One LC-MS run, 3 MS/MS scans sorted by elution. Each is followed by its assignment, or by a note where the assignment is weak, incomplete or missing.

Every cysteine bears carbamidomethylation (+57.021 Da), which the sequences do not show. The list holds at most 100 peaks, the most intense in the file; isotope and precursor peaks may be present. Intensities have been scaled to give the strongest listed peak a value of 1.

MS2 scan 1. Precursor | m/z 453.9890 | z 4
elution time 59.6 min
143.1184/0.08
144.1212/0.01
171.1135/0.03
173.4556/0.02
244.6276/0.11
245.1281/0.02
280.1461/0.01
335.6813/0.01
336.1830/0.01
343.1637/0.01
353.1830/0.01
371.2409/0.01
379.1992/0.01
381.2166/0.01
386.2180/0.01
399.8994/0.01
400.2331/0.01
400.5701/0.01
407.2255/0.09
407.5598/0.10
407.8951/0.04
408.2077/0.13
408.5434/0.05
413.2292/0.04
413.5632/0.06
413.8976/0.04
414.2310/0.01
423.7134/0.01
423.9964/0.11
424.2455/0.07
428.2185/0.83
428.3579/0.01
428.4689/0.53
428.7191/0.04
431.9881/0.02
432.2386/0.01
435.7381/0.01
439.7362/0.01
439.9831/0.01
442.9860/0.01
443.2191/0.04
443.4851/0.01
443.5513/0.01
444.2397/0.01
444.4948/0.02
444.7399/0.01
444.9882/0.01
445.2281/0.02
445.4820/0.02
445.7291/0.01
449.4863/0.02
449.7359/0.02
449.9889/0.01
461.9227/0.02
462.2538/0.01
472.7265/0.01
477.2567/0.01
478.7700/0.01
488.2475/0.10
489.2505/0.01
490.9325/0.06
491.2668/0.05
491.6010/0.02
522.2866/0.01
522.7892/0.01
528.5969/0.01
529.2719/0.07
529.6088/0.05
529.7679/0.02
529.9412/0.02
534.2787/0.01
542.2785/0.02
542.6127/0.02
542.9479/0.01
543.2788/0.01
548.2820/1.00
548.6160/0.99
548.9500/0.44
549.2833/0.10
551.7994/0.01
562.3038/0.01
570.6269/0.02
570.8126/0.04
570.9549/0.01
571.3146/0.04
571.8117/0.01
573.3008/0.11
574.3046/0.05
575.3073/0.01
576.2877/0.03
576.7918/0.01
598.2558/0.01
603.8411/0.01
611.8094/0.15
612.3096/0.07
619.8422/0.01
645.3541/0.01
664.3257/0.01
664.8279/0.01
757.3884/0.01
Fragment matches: nothing assigned
Proposed peptide: no confident match

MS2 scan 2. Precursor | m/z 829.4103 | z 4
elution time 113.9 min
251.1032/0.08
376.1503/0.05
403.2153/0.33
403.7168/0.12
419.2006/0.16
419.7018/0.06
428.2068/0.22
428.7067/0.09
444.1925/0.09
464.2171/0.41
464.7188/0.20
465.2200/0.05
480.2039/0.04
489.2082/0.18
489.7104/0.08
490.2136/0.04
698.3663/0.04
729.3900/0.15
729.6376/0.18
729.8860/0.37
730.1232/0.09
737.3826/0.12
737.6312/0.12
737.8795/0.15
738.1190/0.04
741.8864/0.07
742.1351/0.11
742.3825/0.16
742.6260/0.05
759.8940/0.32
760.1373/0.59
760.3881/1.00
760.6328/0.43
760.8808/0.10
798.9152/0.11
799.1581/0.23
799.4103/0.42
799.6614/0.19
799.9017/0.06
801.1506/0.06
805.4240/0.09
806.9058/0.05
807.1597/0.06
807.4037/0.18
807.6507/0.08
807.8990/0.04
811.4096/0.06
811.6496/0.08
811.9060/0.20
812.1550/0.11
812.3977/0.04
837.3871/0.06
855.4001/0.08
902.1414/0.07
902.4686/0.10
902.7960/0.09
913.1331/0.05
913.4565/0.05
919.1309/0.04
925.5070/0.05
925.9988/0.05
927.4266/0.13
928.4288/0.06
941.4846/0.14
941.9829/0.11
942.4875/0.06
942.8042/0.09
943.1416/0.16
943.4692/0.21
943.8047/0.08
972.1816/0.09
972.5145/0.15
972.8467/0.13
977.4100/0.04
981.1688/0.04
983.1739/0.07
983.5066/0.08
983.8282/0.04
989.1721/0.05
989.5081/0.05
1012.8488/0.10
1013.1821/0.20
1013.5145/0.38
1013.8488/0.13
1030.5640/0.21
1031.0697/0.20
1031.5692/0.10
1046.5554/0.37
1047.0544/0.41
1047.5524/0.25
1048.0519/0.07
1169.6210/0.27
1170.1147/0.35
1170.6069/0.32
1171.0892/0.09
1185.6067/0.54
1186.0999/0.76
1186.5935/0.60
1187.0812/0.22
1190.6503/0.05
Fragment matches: nothing assigned
Proposed peptide: unknown

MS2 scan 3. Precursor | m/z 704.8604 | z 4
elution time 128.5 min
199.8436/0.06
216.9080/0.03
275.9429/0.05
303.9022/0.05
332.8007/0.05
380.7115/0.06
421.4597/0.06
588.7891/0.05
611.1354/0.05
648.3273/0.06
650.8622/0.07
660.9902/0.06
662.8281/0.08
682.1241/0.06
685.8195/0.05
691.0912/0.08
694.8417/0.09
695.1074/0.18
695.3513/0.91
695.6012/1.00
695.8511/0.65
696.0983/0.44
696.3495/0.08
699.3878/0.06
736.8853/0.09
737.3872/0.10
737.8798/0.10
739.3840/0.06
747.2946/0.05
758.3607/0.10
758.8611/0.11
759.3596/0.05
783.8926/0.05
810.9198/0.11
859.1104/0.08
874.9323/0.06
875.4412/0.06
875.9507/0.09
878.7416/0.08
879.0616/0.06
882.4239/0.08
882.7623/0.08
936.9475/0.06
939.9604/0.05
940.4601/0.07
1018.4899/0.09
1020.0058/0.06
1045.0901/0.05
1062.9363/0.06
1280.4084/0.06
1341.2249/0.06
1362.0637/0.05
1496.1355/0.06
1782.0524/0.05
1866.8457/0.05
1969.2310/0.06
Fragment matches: nothing assigned
Proposed peptide: none found

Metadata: Taxon: Mus musculus. Cross-linking mass spectrometry with the MS-cleavable cross-linker DSSO was used to map protein-protein interactions and complex architecture in synaptosome and microsome fractions from mouse hippocampus and cerebellum. Each preparation was fractionated by strong cation exchange and the later, higher-charged fractions were analysed by LC-MS. Recorded for this sample: run type: fraction series; strain: C57BL/6; material: cerebellum; extract: synaptosome fraction; treatment: DSSO cross-linking; fraction: SCX fraction 19. The peptides come from proteins digested with trypsin. Recorded with CID fragmentation (instrument: LTQ Orbitrap Elite).